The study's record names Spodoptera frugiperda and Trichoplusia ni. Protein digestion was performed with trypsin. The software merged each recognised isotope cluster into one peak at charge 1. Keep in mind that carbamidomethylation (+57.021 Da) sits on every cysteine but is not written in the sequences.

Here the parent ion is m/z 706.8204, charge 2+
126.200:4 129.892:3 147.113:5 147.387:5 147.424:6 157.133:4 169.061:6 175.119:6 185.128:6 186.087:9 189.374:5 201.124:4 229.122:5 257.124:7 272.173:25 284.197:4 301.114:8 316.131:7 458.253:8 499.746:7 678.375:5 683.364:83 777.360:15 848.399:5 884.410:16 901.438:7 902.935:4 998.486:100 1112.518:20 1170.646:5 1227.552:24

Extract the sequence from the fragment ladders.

The precursor ion (m/z 706.8204, charge 2+) has a neutral mass of 1411.626 Da.

Start at 19.018 (water plus a proton) and follow the y series from the C-terminus:
y1 175.119: +156.101 = R
y2 272.173: +97.054 = P
y3 458.253: +186.080 = W
y5 683.364: +225.111 = a gap that fits P + Q (order open)
y? 901.438: +218.074 = a gap that fits A + M(+15.99), or M + S (order open)
y? 998.486: +97.048 = P
y? 1112.518: +114.032 = N
y? 1227.552: +115.034 = D
From the last y ion up to MH+: 185.08 = a gap that fits A + N, or G + Q (order open)

b series (read from the N-terminus; start 1.007, a proton):
b2 186.087: +185.080 = a gap that fits A + N, or G + Q (order open)
b3 301.114: +115.027 = D

What the steps support is {185.080}DNP{218.074}{225.111}WPR; they leave the rest open.

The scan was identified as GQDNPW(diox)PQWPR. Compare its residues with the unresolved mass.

185.080: GQ, 185.080 by calculation
218.074: W(diox), 218.069 by calculation
225.111: PQ, 225.111 by calculation
Whole peptide: calculated 1411.627 Da, measured 1411.626.

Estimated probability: 0.90
Assignments:
mz,ion
169.06,b2-NH3
175.12,y1
186.09,b2
272.17,y2
301.11,b3
316.13,internal-PW(diox)
458.25,y3
499.75,y7²⁺
683.36,y5
884.41,y6-NH3
901.44,y6
998.49,y7
1112.52,y8
1227.55,y9